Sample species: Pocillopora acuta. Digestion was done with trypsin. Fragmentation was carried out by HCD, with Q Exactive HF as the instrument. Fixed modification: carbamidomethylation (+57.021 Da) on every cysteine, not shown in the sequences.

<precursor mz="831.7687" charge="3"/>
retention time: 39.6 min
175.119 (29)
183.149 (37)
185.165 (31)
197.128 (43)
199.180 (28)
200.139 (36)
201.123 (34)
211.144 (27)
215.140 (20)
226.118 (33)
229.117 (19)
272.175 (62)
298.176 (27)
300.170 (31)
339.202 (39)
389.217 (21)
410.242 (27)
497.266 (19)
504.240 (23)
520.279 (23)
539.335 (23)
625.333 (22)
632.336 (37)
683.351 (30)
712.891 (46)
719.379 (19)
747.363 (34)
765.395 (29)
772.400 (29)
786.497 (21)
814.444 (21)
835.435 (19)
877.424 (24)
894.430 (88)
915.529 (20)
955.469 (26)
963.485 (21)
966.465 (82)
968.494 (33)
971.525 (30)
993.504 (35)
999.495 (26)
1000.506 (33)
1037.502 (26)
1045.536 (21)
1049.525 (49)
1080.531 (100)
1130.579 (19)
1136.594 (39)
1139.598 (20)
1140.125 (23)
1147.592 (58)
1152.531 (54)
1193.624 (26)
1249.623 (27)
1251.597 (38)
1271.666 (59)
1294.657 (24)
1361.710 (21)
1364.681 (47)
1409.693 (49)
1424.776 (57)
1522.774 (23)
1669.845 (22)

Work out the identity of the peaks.
389.217 y4
504.240 y5 +D
632.336 y6 +K
747.363 y7 +D
894.430 y8 +F
993.504 y9 +V
1080.531 y10 +S
1193.624 y11 +L
1294.657 y12 +T
1409.693 y13 +D
1522.774 y14 +I
1669.845 y15 +F
835.435 y15(2+)
963.485 y17(2+) +QQ
1049.525 y19(2+) +TA
1147.592 y21(2+) +PV
765.395 y21(3+)
200.139 b2 +AK
971.525 b9
1136.594 b21-18(2+)
298.176 internal PVT
625.333 internal PVTAQQ

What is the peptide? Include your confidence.
AKPVTAQQFIDTLSVFDKDNAGK
Match probability: 99%